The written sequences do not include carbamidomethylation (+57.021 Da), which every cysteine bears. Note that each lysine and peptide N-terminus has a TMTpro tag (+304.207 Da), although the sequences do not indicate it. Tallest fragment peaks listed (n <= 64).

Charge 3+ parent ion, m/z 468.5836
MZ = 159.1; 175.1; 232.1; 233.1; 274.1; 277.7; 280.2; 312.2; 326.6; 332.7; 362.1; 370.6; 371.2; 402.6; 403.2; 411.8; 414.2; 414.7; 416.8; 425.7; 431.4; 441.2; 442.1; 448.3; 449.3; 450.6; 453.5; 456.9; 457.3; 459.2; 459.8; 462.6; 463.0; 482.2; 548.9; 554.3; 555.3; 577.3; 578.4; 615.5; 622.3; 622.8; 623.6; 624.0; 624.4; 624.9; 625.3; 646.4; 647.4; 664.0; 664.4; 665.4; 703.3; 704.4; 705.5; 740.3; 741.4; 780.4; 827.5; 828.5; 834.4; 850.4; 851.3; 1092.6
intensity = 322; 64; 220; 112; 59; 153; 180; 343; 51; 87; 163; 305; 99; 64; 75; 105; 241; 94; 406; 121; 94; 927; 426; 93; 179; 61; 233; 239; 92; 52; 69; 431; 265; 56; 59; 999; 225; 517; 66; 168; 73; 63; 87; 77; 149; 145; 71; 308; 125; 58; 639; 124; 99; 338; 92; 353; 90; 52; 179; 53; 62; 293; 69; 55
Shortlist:
#1 GSQSWIEHR - 99%
PTMs: only the fixed ones | Calculated mass: 1402.7278 Da | Share of listed intensity explained: 66% | Backbone bonds with an ion: 7 of 8 | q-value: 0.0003 | Protein match: Putative regulator PutR for proline utilization, GntR family (KY5_6923, A0A291QJQ0) | Residues: 182-190 | Measured neutral mass: 1402.729 Da
Ion assignments:
y(1): 175.1
y(2): 312.2
y(3): 441.2
y(4): 554.3
y(4)^2+: 277.7
y(5): 740.3
y(5)^2+: 370.6
y(6): 827.5
y(6)^2+: 414.2
b(2): 449.3
b(3): 577.3
b(4): 664.4
b(4)^2+: 332.7
b(5): 850.4
b(5)^2+: 425.7
b(6)^2+: 482.2
b(7): 1092.6
b(8)^2+: 615.5
b(2)-H2O: 431.4
b(4)-H2O: 646.4
b(5)-H2O^2+: 416.8
precursor-H2O^3+: 462.6
W immonium: 159.1
y(4) isotope: 555.3
b(3) isotope: 578.4
b(4)-H2O isotope: 647.4
b(4) isotope: 665.4
y(5) isotope: 741.4
y(6) isotope: 828.5
b(5) isotope: 851.3

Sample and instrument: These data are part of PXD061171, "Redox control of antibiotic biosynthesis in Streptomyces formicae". The sample material stems from Streptomyces formicae. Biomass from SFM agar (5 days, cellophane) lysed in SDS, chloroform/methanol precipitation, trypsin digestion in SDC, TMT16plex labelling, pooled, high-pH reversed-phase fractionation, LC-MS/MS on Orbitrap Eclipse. Sample details: material: whole-cell biomass; medium: SFM agar; time: 5 days growth. The proteins had been digested by trypsin. How were the spectra acquired? On Orbitrap Eclipse, using CID. Fragment m/z values are accurate only to about 0.5.